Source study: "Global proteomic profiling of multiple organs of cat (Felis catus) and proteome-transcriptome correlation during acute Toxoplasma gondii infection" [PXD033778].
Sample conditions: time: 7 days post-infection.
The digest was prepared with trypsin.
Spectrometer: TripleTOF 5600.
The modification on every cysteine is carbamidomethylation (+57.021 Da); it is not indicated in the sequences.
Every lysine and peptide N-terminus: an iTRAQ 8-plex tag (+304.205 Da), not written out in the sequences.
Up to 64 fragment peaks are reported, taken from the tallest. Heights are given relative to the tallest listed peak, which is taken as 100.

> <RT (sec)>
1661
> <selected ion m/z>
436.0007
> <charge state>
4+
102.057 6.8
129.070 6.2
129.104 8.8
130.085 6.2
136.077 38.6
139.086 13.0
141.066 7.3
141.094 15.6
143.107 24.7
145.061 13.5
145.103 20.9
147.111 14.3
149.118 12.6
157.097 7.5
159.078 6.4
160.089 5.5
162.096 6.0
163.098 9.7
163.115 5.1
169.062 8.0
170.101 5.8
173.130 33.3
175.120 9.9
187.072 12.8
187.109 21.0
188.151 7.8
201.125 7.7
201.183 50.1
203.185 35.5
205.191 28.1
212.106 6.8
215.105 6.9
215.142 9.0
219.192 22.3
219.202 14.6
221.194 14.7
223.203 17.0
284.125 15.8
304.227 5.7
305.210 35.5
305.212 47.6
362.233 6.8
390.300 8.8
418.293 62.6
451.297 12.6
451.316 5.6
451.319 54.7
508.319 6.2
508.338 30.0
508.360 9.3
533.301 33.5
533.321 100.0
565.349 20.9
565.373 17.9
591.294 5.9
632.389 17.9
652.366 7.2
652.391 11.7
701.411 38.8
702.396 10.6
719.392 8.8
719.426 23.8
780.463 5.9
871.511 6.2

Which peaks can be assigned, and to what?
y1 (451.319) | y2 (508.338) | y4 (652.391) | y6 (780.463) | b1 (418.293) | b2 (533.321) | b3 (632.389) | b4 (719.426) | b4-H2O (701.411) | a1 (390.300) | cleaved tag (305.212)

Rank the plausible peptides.
1. IDVSIEGASGGK, 99%

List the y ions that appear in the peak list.
y1, y2, y4 and y6.